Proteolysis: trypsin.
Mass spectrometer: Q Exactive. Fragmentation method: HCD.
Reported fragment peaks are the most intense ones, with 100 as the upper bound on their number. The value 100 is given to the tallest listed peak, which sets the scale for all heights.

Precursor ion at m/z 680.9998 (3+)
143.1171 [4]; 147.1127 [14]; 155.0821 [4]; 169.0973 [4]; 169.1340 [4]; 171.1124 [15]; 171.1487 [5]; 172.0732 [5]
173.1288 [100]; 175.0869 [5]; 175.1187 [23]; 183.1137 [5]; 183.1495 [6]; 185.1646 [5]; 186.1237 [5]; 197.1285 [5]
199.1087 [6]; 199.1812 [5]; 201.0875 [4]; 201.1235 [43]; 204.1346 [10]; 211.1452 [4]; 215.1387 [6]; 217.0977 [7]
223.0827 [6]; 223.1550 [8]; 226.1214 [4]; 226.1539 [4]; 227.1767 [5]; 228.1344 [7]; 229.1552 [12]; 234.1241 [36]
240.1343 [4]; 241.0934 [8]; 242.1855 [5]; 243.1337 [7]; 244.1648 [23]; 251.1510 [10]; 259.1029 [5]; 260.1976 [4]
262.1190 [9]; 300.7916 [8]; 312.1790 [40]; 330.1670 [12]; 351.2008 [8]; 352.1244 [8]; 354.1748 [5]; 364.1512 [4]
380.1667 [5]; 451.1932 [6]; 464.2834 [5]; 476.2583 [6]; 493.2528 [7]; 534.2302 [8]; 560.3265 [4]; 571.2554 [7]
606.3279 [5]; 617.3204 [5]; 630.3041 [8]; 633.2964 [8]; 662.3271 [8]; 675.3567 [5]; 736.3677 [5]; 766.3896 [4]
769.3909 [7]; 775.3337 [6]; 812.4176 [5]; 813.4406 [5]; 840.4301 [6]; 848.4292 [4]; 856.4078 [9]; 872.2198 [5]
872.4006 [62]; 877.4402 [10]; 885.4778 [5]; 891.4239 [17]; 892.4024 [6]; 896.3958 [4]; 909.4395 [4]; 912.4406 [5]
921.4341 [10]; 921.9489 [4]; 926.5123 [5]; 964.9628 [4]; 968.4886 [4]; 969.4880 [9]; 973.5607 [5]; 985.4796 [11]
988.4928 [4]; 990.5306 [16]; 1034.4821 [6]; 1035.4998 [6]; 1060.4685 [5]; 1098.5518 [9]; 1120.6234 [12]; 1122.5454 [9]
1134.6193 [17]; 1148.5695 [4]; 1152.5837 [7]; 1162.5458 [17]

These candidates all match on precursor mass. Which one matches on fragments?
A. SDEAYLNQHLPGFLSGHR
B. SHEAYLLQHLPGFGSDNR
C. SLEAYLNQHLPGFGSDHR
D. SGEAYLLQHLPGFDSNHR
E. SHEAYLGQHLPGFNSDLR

C

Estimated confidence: 0.99
Peak assignments: 175.1187 -> y1; 312.1790 -> y2; 571.2554 -> y5; 775.3337 -> y7; 872.4006 -> y8; 985.4796 -> y9; 493.2528 -> y9^2; 1122.5454 -> y10; 856.4078 -> y15^2; 201.1235 -> b2; 330.1670 -> b3; 662.3271 -> b12^2; 912.4406 -> y16-17^2; 968.4886 -> y17-18^2; 183.1137 -> b2-18; 1152.5837 -> b10-17; 173.1288 -> a2; 262.1190 -> internal-GFG; 364.1512 -> internal-EAY; 380.1667 -> internal-NQH; 476.2583 -> internal-QHLP
Looks chimeric with: GNSIIM(ox)LEALER [z=2] - 172.0732 -> b2; 259.1029 -> b3; 617.3204 -> y5; 877.4402 -> y7; 990.5306 -> y8